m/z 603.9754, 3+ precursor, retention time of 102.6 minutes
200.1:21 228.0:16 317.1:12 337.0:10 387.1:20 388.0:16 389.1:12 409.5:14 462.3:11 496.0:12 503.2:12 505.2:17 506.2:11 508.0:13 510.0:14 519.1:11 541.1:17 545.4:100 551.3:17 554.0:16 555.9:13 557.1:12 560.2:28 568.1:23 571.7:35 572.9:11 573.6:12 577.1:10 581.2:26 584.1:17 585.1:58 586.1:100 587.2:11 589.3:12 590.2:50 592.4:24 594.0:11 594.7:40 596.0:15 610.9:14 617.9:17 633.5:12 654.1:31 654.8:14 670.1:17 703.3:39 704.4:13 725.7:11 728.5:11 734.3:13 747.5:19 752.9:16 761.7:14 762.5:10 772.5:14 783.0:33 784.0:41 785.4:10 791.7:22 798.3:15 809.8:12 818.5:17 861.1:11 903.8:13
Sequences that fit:
* (+57.02)-GLAYNEIMSALSNTLR - 70%
Precursor neutral mass: 1808.904 Da
Labelled peaks:
| m/z | ion |
|---|---|
| 200.1 | a2 |
| 228.0 | b2 |
| 462.3 | b4 |
| 503.2 | y4 |
| 545.4 | b10-H2O++ |
| 590.2 | y5 |
| 610.9 | b11++ |
| 617.9 | y11++ |
| 654.1 | b12++ |
| 703.3 | y6 |
| 704.4 | y6 iso1 |
| 761.7 | b14++ |
| 818.5 | b15++ or b7 |

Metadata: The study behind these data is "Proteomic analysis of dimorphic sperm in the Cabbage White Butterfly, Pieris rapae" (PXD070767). Organism: Pieris rapae rapae. Sperm from ejaculatory duct separated by panning in PBS with protease inhibitor, pelleted; tryptic peptides on 50 cm PepMap C18, 240 min gradient, Orbitrap Fusion Lumos DDA positive mode, CID MS2; label-free quantification in Proteome Discoverer 2.4. Digestion: trypsin. The spectra come from Orbitrap Fusion Lumos, and fragmentation was by CID. Fragment m/z values are accurate only to about 0.5.